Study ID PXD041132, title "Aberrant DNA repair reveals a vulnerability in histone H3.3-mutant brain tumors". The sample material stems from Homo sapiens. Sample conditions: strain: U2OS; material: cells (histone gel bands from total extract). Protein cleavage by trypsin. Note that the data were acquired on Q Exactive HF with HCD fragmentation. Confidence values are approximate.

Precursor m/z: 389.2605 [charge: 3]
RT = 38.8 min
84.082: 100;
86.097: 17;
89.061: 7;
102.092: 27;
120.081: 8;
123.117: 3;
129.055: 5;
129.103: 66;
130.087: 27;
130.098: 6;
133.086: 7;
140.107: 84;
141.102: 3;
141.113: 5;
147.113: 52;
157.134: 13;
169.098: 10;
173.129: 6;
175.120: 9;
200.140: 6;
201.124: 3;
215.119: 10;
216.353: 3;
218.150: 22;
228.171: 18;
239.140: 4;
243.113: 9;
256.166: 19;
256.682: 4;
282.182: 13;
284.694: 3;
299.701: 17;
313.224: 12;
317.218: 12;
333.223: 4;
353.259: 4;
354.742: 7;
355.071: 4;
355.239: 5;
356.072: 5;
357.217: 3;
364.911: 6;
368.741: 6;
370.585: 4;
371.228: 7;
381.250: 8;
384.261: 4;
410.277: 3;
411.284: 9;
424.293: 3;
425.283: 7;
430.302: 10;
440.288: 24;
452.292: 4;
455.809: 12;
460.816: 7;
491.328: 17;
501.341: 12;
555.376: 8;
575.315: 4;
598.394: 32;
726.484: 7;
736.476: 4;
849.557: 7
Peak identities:
84.08 → K-NH3 immonium
86.10 → L/I immonium
129.10 → y1-H2O
130.09 → y1-NH3
141.10 → PA-CO internal
147.11 → y1
157.13 → a1
169.10 → PA internal
200.14 → y2-H2O
201.12 → y2-NH3
218.15 → y2
228.17 → a2
239.14 → b2-NH3
256.17 → b2
282.18 → PAL internal
284.69 → b4^2
299.70 → y6^2
313.22 → K[Propionyl]K internal
317.22 → y3
333.22 → b5^2
355.24 → y7-NH3^2
368.74 → b6^2
381.25 → PALV internal
384.26 → AK[Propionyl]K internal
410.28 → K[Propionyl]KP internal
425.28 → b7^2
430.30 → y4
440.29 → b3
455.81 → y8^2
491.33 → y9^2
501.34 → y5
598.39 → y6
726.48 → y7
736.48 → b6
849.56 → b7
Peptide: [Propionyl]-KAK[Propionyl]KPALVAK
Reliability: 65%
Also possible: K[Propionyl]AK[Propionyl]KPALVAK - 20%; other - 15%
These differ only in where the modification sits.
Measured neutral mass: 1164.760 Da